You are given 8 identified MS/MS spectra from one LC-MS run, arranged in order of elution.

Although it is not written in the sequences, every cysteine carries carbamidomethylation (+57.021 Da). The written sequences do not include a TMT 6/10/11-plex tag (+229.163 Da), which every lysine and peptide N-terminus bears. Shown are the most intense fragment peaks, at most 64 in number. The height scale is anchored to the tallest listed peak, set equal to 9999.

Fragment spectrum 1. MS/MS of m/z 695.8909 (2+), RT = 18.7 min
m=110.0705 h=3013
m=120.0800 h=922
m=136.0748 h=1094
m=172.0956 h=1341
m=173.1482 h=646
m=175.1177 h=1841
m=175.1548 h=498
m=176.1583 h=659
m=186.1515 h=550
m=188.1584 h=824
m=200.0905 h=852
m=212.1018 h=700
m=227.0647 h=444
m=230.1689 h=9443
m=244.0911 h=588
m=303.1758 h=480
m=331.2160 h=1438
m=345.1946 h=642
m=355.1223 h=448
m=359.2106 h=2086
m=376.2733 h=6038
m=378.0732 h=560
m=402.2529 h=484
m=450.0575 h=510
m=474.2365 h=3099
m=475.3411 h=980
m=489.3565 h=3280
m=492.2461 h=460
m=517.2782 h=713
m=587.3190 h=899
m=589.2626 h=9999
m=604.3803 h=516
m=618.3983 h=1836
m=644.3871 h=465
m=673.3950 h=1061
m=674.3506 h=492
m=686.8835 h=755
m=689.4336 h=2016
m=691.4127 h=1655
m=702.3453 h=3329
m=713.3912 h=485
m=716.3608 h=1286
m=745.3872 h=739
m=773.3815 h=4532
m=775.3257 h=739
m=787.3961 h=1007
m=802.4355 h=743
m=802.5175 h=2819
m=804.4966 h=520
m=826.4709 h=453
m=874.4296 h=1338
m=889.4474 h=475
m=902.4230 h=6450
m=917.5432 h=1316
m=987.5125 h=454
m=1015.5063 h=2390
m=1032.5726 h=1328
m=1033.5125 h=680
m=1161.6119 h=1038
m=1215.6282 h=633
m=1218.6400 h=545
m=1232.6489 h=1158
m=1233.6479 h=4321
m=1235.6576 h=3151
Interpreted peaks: 376.2733 y_1 +K, 489.3565 y_2 +L, 618.3983 y_3 +E, 689.4336 y_4 +A, 802.5175 y_5 +L, 917.5432 y_6 +D, 1032.5726 y_7 +D, 359.2106 b_1 +E, 474.2365 b_2 +D, 589.2626 b_3 +D, 702.3453 b_4 +L, 773.3815 b_5 +A, 902.4230 b_6 +E, 1015.5063 b_7 +L, 331.2160 a_1, 674.3506 a_4, 745.3872 a_5, 874.4296 a_6, 987.5125 a_7, 686.8835 prec-H2O++, 230.1689 tag ion
Top candidate: EDDLAELK
Assignment confidence: 99%
Other contenders: none in contention
PTMs: only the fixed ones
Monoisotopic mass: 1389.7757 Da
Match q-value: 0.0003

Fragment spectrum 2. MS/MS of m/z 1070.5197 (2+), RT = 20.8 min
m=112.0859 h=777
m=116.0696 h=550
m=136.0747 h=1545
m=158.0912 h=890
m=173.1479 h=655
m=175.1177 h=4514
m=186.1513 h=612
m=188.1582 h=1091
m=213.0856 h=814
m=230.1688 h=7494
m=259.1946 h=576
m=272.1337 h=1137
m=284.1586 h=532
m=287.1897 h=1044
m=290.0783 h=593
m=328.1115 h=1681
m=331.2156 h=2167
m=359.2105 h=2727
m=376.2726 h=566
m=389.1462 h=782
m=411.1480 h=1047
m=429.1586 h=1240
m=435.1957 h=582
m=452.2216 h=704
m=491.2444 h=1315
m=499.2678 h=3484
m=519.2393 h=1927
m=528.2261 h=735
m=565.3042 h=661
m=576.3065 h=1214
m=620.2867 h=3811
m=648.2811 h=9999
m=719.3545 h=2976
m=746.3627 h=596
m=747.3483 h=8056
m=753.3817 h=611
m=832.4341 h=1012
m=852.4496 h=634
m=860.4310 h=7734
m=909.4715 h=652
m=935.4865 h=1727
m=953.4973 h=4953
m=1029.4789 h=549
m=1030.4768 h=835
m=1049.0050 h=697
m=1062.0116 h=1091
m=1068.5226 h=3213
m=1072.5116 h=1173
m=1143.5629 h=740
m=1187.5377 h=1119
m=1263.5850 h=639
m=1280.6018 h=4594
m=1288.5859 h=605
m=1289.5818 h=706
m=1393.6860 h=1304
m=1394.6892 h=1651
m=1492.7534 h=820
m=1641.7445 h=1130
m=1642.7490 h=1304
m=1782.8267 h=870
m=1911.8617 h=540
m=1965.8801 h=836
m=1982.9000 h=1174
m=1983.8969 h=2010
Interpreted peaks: 175.1177 y_1 +R, 452.2216 y_3 +YN, 565.3042 y_4 +L, 753.3817 y_6 +ST, 852.4496 y_7 +V, 953.4973 y_8 +T, 1068.5226 y_9 +D, 1280.6018 y_11 +PD, 1393.6860 y_12 +L, 1492.7534 y_13 +V, 359.2105 b_1 +E, 519.2393 b_2 +C, 648.2811 b_3 +E, 747.3483 b_4 +V, 860.4310 b_5 +L, 1072.5116 b_7 +PD, 1187.5377 b_8 +D, 1288.5859 b_9 +T, 158.0912 y_1-NH3, 272.1337 y_2-NH3, 435.1957 y_3-NH3, 935.4865 y_8-H2O, 1263.5850 y_11-NH3, 331.2156 a_1, 491.2444 a_2, 620.2867 a_3, 719.3545 a_4, 832.4341 a_5, 1062.0116 prec-NH3++, 213.0856 internal PD, 290.0783 internal CE, 328.1115 internal PDD, 389.1462 internal CEV, 429.1586 internal PDDT, 528.2261 internal PDDTV, 112.0859 imm(R-NH3), 136.0747 imm(Y), 230.1688 tag ion, 1289.5818 b_9 M+1, 1394.6892 y_12 M+1
Top candidate: ECEVLPDDTVSTLYNR
Assignment confidence: 99%
Other contenders: none in contention
PTMs: only the fixed ones
Monoisotopic mass: 2139.0357 Da
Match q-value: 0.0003

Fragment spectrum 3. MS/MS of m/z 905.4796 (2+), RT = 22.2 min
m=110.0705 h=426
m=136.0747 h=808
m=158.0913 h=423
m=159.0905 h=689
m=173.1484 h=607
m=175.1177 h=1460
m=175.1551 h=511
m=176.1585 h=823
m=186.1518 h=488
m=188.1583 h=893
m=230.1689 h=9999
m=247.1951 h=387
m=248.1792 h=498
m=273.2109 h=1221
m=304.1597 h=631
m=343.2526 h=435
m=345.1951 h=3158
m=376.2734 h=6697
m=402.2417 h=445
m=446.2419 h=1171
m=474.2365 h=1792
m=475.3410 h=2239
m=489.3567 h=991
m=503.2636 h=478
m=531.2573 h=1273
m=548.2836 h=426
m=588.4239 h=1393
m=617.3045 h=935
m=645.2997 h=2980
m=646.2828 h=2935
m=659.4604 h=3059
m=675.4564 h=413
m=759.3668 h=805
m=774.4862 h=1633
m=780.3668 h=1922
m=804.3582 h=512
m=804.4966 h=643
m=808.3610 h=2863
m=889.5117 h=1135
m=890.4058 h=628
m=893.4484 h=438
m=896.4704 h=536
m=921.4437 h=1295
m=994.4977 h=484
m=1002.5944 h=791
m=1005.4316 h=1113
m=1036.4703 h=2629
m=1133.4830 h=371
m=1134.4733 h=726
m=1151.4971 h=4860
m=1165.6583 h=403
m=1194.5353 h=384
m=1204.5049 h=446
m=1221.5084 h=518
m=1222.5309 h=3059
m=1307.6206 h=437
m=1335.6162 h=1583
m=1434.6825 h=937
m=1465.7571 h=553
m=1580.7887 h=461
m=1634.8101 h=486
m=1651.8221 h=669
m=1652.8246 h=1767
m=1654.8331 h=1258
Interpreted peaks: 376.2734 y_1 +K, 475.3410 y_2 +V, 588.4239 y_3 +L, 659.4604 y_4 +A, 774.4862 y_5 +D, 889.5117 y_6 +D, 1002.5944 y_7 +L, 1165.6583 y_8 +Y, 1465.7571 y_11 +EGN, 345.1951 b_1 +D, 474.2365 b_2 +E, 531.2573 b_3 +G, 645.2997 b_4 +N, 808.3610 b_5 +Y, 921.4437 b_6 +L, 1036.4703 b_7 +D, 1151.4971 b_8 +D, 1222.5309 b_9 +A, 1335.6162 b_10 +L, 1434.6825 b_11 +V, 1133.4830 b_8-H2O, 1134.4733 b_8-NH3, 446.2419 a_2, 503.2636 a_3, 617.3045 a_4, 780.3668 a_5, 893.4484 a_6, 1194.5353 a_9, 1307.6206 a_10, 896.4704 prec-H2O++, 136.0747 imm(Y), 230.1689 tag ion
Top candidate: DEGNYLDDALVK
Assignment confidence: 99%
Other contenders: none in contention
PTMs: only the fixed ones
Monoisotopic mass: 1808.9562 Da
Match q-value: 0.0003

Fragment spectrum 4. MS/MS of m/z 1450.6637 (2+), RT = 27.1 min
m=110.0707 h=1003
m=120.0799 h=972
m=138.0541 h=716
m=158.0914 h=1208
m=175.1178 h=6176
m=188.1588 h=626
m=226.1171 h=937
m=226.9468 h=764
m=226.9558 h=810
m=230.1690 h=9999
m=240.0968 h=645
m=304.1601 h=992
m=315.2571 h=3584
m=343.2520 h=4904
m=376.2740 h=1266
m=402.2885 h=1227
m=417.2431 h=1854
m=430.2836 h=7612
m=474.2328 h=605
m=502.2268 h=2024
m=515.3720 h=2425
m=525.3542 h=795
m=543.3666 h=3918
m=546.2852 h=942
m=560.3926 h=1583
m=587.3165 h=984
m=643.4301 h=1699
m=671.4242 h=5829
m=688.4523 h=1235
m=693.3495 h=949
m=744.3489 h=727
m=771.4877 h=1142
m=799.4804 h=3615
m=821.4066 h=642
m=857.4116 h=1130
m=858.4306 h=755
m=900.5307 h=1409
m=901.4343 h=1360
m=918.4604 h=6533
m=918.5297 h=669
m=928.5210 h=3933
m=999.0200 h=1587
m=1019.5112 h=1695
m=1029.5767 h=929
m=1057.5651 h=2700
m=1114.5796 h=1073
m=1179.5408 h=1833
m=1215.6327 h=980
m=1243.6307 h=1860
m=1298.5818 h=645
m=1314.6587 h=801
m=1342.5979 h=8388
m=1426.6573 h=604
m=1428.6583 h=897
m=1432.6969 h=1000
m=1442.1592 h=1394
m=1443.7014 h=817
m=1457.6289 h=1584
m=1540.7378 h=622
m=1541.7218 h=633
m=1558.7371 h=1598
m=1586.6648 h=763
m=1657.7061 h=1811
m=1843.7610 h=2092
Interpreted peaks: 175.1178 y_1 +R, 304.1601 y_2 +E, 417.2431 y_3 +L, 546.2852 y_4 +E, 693.3495 y_5 +F, 821.4066 y_7 +GA, 918.4604 y_8 +P, 1019.5112 y_9 +T, 1179.5408 y_10 +C, 1342.5979 y_11 +Y, 1457.6289 y_12 +D, 1586.6648 y_13 +E, 1657.7061 y_14 +A, 1843.7610 y_16 +GE, 343.2520 b_1 +L, 430.2836 b_2 +S, 543.3666 b_3 +L, 671.4242 b_4 +Q, 799.4804 b_5 +Q, 928.5210 b_6 +E, 1057.5651 b_7 +E, 1114.5796 b_8 +G, 1243.6307 b_9 +E, 1314.6587 b_10 +A, 1443.7014 b_11 +E, 1558.7371 b_12 +D, 158.0914 y_1-NH3, 901.4343 y_8-NH3, 525.3542 b_3-H2O, 1540.7378 b_12-H2O, 1541.7218 b_12-NH3, 315.2571 a_1, 402.2885 a_2, 515.3720 a_3, 643.4301 a_4, 771.4877 a_5, 900.5307 a_6, 1029.5767 a_7, 1215.6327 a_9, 1442.1592 prec-NH3++, 226.1171 internal PGA, 502.2268 internal PGAFE, 120.0799 imm(F), 230.1690 tag ion
Top candidate: LSLQQEEGEAEDYCTPGAFELER
Assignment confidence: 99%
Other contenders: none in contention
PTMs: only the fixed ones
Monoisotopic mass: 2899.3385 Da
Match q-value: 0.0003

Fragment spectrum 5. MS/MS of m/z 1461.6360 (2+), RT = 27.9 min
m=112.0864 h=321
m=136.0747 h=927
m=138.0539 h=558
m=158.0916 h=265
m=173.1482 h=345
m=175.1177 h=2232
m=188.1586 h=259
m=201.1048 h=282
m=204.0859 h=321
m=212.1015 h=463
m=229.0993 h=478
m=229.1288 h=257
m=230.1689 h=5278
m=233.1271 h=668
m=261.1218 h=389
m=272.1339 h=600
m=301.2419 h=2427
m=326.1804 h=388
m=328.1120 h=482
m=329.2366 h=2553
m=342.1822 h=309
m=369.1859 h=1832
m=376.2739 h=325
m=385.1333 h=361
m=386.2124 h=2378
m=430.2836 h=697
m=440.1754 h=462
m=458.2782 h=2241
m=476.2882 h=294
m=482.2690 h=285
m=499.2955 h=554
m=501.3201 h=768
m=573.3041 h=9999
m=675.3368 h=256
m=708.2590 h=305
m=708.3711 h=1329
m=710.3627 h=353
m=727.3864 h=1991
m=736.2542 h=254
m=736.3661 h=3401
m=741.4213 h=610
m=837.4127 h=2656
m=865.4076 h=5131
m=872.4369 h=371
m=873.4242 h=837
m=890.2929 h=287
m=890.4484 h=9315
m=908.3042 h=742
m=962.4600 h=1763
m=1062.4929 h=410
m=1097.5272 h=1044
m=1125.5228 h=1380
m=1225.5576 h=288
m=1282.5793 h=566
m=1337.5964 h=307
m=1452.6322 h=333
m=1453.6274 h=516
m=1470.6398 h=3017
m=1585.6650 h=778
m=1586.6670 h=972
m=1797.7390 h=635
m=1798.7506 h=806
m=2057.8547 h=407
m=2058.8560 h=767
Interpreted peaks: 175.1177 y_1 +R, 386.2124 y_3 +PN, 499.2955 y_4 +L, 727.3864 y_6 +PM, 890.4484 y_7 +Y, 1062.4929 y_9 +GD, 1225.5576 y_10 +Y, 1282.5793 y_11 +G, 1470.6398 y_13 +GM, 1585.6650 y_14 +D, 1797.7390 y_16 +PD, 2057.8547 y_18 +PY, 329.2366 b_1 +V, 458.2782 b_2 +E, 573.3041 b_3 +D, 736.3661 b_4 +Y, 865.4076 b_5 +E, 962.4600 b_6 +P, 1125.5228 b_7 +Y, 1337.5964 b_9 +PD, 1452.6322 b_10 +D, 158.0916 y_1-NH3, 272.1339 y_2-NH3, 369.1859 y_3-NH3, 482.2690 y_4-NH3, 710.3627 y_6-NH3, 873.4242 y_7-NH3, 301.2419 a_1, 430.2836 a_2, 708.3711 a_4, 837.4127 a_5, 1097.5272 a_7, 201.1048 internal PM-CO, 212.1015 internal PN, 229.0993 internal PM, 233.1271 internal PY-CO, 261.1218 internal PY, 328.1120 internal PDD, 342.1822 internal PML, 385.1333 internal PDDG, 112.0864 imm(R-NH3), 136.0747 imm(Y), 230.1689 tag ion, 1453.6274 b_10 M+1, 1586.6670 y_14 M+1, 1798.7506 y_16 M+1, 2058.8560 y_18 M+1
Top candidate: VEDYEPYPDDGMGYGDYPMLPNR
Assignment confidence: 99%
Other contenders: none in contention
PTMs: only the fixed ones
Monoisotopic mass: 2921.2727 Da
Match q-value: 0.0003

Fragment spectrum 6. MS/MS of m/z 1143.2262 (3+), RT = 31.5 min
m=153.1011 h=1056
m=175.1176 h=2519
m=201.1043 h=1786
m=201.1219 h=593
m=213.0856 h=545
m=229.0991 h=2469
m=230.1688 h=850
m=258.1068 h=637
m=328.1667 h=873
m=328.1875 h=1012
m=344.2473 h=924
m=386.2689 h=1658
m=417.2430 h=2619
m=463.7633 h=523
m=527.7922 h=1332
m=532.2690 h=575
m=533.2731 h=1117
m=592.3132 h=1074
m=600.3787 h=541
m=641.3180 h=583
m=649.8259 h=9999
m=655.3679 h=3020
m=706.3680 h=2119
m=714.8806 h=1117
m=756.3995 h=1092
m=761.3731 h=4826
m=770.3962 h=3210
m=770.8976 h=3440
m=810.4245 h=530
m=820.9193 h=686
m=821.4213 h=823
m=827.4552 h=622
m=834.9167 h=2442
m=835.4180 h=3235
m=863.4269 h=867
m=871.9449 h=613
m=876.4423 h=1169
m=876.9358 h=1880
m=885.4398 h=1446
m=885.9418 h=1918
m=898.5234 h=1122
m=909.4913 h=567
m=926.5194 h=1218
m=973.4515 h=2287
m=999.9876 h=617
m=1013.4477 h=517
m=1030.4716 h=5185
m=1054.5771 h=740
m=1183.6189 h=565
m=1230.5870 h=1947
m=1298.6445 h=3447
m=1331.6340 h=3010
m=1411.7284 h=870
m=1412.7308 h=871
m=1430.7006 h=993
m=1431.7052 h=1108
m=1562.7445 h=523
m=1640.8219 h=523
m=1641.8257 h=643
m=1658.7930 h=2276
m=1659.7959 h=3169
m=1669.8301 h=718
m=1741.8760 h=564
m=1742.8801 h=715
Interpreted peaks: 175.1176 y_1 +R, 417.2430 y_3 +LE, 532.2690 y_4 +D, 761.3731 y_6 +TQ, 973.4515 y_8 +PD, 1030.4716 y_9 +G, 1230.5870 y_11 +SL, 1331.6340 y_12 +T, 1430.7006 y_13 +V, 1658.7930 y_15 +PM, 386.2689 b_1 +R, 655.3679 b_4 +PGD, 328.1875 b_4++, 827.4552 b_6 +TA, 926.5194 b_7 +V, 463.7633 b_7++, 1054.5771 b_8 +Q, 527.7922 b_8++, 1183.6189 b_9 +E, 592.3132 b_9++, 1298.6445 b_10 +D, 649.8259 b_10++, 1411.7284 b_11 +L, 706.3680 b_11++, 770.3962 b_12++ +Q, 834.9167 b_13++ +E, 885.4398 b_14++ +T, 1562.7445 b_27++, 1013.4477 y_9-NH3, 810.4245 b_6-NH3, 909.4913 b_7-NH3, 641.3180 b_10-NH3++, 876.4423 b_14-H2O++, 876.9358 b_14-NH3++, 898.5234 a_7, 201.1043 internal PM-CO, 201.1219 internal VT, 213.0856 internal PD, 229.0991 internal PM, 258.1068 internal QE, 328.1667 internal PMV, 230.1688 tag ion, 770.8976 b_12++ M+1, 835.4180 b_13++ M+1, 885.9418 b_14++ M+1, 1412.7308 b_11 M+1, 1431.7052 y_13 M+1, 1659.7959 y_15 M+1
Top candidate: RPGDTAVQEDLQETPMVTSLGPDTQDLER
Assignment confidence: 99%
Other contenders: none in contention
PTMs: only the fixed ones
Monoisotopic mass: 3426.6776 Da
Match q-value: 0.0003

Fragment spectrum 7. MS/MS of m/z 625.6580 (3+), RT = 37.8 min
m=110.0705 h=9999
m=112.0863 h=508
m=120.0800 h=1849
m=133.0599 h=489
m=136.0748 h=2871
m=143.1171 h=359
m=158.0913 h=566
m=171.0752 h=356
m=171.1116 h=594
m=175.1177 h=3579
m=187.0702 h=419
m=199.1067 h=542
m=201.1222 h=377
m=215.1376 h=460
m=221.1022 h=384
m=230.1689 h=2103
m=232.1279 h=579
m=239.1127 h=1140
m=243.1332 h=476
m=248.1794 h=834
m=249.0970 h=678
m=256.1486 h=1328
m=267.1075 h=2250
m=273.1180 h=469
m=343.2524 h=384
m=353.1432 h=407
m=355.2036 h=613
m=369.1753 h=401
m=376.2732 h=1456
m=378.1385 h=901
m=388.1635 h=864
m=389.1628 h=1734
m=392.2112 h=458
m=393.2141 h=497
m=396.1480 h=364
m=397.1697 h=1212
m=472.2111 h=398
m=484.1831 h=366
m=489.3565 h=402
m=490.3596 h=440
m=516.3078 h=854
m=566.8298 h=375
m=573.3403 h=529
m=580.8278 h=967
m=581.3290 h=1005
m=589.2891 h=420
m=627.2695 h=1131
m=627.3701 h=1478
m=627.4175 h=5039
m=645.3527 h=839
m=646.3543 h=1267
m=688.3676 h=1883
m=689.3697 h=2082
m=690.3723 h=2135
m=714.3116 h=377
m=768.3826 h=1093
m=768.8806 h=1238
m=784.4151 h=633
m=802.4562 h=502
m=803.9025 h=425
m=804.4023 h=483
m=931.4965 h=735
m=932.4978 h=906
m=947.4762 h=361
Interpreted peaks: 175.1177 y_1 +R, 516.3078 y_4 +LLD, 645.3527 y_5 +E, 343.2524 b_1 +L, 573.3403 b_3 +TE, 688.3676 b_4 +D, 158.0913 y_1-NH3, 273.1180 y_2-NH3, 784.4151 b_11-H2O++, 110.0705 imm(H), 112.0863 imm(R-NH3), 136.0748 imm(Y), 230.1689 tag ion
Top candidate: LTEDLEYHELLDR
Assignment confidence: 99%
Other contenders: none in contention
PTMs: only the fixed ones
Monoisotopic mass: 1873.9624 Da
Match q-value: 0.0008

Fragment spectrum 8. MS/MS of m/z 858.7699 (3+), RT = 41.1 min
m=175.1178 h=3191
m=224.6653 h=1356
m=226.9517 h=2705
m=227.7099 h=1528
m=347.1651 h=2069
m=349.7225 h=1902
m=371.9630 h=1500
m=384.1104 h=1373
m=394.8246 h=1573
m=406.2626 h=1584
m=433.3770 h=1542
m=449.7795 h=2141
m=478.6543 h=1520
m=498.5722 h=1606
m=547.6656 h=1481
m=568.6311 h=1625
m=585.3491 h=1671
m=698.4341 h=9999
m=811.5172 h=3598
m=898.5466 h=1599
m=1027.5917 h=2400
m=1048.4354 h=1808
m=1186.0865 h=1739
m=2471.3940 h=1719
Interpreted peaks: 175.1178 y_1 +R, 347.1651 y_3 +GD, 1048.4354 y_9, 585.3491 b_3 +INQ, 698.4341 b_4 +L, 811.5172 b_5 +I, 898.5466 b_6 +S, 1027.5917 b_7 +E
Top candidate: INQLISETEAVVTNELEDGDR
Assignment confidence: 90%
Other contenders: none in contention
PTMs: only the fixed ones
Monoisotopic mass: 2573.3023 Da
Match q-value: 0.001

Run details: Protease: trypsin. Fragmentation was done with HCD.